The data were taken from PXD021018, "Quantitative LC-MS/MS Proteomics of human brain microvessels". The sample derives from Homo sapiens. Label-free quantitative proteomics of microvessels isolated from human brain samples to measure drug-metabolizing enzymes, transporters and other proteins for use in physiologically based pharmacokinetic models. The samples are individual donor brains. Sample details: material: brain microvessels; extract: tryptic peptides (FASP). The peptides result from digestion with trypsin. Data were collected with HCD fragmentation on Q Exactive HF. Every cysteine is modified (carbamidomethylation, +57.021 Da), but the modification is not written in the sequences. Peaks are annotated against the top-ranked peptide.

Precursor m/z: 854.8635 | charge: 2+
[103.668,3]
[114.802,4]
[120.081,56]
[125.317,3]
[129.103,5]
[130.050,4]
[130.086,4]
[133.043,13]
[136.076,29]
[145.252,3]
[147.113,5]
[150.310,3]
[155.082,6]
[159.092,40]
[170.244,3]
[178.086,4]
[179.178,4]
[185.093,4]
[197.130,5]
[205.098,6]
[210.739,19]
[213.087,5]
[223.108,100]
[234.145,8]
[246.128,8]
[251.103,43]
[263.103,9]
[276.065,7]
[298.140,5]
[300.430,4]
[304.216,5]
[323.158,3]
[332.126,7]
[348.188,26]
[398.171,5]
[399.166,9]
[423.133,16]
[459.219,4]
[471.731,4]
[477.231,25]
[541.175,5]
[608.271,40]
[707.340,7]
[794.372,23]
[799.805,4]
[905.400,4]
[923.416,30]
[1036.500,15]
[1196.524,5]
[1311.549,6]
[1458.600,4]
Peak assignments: 147.113: y_1, 234.145: y_2, 348.188: y_3, 477.231: y_4, 608.271: y_5, 707.340: y_6, 794.372: y_7, 923.416: y_8, 1036.500: y_9, 1196.524: y_10, 1311.549: y_11, 251.103: b_2, 398.171: b_3, 129.103: y_1-H2O, 130.086: y_1-NH3, 459.219: y_4-H2O, 905.400: y_8-H2O, 223.108: a_2, 263.103: FD internal, 276.065: DC internal, 423.133: FDC internal, 120.081: immonium F, 133.043: immonium C(cam), 136.076: immonium Y
Potential peptides:
1) SYFDCIESVMENSK (confidence 99%)
Formula: C72H109N17O27S2
Theoretical neutral mass: 1707.7120 Da
Precursor mass error: +0.2 ppm
Share of listed intensity explained: 74%
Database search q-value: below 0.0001
Protein match: Talin-2 (TLN2, Q9Y4G6)
Residues: 1390-1403
Taxon: Homo sapiens